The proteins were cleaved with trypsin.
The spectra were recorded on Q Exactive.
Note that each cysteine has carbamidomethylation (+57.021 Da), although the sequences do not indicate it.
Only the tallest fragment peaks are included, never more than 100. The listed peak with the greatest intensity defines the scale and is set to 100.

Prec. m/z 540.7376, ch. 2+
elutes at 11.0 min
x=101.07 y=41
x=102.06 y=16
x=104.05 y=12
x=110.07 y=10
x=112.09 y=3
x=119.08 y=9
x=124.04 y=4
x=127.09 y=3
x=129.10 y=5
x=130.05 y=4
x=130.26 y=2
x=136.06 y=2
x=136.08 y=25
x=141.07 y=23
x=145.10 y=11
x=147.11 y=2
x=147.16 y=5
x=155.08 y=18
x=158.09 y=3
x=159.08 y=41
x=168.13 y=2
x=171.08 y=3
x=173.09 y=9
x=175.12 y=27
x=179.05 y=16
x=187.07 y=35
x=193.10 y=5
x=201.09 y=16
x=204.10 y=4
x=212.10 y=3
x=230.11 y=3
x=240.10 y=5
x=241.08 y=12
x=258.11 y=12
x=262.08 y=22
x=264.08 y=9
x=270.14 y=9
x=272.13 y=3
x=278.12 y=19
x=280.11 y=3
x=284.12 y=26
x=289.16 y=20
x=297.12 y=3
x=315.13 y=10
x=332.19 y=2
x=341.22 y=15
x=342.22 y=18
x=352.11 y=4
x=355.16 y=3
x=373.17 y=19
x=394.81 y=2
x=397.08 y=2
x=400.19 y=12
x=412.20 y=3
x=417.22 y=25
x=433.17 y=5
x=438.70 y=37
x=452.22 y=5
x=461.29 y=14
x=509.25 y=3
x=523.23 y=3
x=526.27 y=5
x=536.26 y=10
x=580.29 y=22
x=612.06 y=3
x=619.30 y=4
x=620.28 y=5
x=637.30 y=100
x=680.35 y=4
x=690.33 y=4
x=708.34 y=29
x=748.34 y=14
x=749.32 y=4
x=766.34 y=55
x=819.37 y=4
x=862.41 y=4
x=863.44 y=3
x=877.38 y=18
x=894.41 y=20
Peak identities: Imm-Q (101.07), Imm-E (102.06), Imm-R-NH3 (112.09), Imm-Y (136.08), y(1)-NH3 (158.09), a(2) (159.08), y(1) (175.12), b(2) (187.07), int EQ-CO (230.11), int EQ-H2O (240.10), int EQ (258.11), y(2)-NH3 (272.13), y(2) (289.16), b(3)-H2O (297.12), b(3) (315.13), y(3)-NH3 (400.19), y(3) (417.22), y(7)-H2O++ (438.70), y(4) (580.29), y(5)-NH3 (620.28), y(5) (637.30), y(6)-H2O (748.34), y(6)-NH3 (749.32), y(6) (766.34), y(7)-NH3 (877.38), y(7) (894.41)
Suggested sequence: GEQEGYQNR
Reliability: very strong
Mass error: -2.4 ppm | Share of listed intensity explained: 56% | Bond coverage: 7 of 8 | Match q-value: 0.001 | Neutral mass: 1079.461 Da